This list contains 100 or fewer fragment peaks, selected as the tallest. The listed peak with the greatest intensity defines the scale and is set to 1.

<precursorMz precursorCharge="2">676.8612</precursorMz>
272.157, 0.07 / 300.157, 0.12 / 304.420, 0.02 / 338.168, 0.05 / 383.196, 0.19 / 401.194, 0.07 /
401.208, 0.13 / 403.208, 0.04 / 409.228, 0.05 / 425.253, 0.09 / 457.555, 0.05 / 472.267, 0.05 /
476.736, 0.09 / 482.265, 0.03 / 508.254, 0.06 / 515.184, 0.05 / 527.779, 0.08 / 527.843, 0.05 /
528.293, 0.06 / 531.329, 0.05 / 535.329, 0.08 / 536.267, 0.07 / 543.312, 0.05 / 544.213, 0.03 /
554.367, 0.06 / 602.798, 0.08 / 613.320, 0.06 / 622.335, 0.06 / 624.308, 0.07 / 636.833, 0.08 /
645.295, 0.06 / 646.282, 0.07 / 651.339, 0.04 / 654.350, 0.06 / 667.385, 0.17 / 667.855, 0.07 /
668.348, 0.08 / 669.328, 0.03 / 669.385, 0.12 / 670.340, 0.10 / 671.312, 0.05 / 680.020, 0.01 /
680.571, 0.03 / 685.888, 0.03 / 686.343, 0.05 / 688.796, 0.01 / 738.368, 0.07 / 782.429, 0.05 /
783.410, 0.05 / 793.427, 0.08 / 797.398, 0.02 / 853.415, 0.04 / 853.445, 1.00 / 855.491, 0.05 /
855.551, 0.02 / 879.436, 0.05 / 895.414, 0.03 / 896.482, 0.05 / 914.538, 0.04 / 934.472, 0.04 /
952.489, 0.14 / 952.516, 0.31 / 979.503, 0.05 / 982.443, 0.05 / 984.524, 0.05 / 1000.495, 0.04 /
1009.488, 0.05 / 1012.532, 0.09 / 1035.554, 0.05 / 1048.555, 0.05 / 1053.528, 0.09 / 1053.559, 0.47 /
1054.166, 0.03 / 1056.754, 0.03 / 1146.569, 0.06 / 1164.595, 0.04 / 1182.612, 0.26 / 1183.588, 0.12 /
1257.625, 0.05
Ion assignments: y5 (667.385); y6 +D (782.429); y7 +A (853.445); y8 +V (952.516); y9 +T (1053.559); y10 +E (1182.612); b2 +(cam)-LE (300.157); b3 +T (401.208); b6 +VAD (686.343); y9-H2O (1035.554); y10-H2O (1164.595); b3-H2O (383.196); b4-H2O (482.265); a2 (272.157); p-H2O^2+ (667.855); p-NH3^2+ (668.348)
Candidate: (cam)-LETVADIEHLR (prob. 80%)
Measured neutral mass: 1351.708 Da

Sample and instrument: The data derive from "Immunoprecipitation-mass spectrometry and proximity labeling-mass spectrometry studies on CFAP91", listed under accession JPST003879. The sample derives from Mus musculus. The sample: method: nanoLC-MS/MS, timsTOF Pro. The peptides result from digestion with trypsin.